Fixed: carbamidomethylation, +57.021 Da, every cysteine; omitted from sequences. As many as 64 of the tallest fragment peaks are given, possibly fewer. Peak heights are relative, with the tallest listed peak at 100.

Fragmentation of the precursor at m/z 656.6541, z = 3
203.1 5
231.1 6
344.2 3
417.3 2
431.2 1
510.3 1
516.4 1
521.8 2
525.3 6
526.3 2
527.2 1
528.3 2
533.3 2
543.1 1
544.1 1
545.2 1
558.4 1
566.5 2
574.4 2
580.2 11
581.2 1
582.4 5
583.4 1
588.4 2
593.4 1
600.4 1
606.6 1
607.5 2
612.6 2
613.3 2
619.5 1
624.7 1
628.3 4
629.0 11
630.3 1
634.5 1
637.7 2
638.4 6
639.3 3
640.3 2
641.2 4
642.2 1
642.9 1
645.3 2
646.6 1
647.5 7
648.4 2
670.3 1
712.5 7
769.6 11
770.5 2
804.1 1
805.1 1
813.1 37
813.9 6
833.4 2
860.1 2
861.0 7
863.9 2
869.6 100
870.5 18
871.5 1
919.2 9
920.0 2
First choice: MVISNIFNTDYHMNLR, 0.99
Monoisotopic mass: 1966.9393 Da
Mass error: +0.6 ppm
Intensity explained: 60%
Backbone bonds with an ion: 8 of 15
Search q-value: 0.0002
Measured neutral mass: 1966.940 Da
Fragment matches:
869.6  y14^2
813.1  y13^2
580.2  y14^3
769.6  y12^2
919.2  y15^2
712.5  y11^2
525.3  y8^2
231.1  b2
203.1  a2
582.4  y9^2
344.2  b3
417.3  y6^2

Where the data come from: Synthetic tryptic peptide pools, 1 h LC gradient, Orbitrap Fusion Lumos, DDA with HCD, ion trap CID, ETD fragmentation methods. Fragmentation used: CID. Low-resolution MS/MS; allow 0.5 m/z on fragment masses. The peptides are synthetic standards.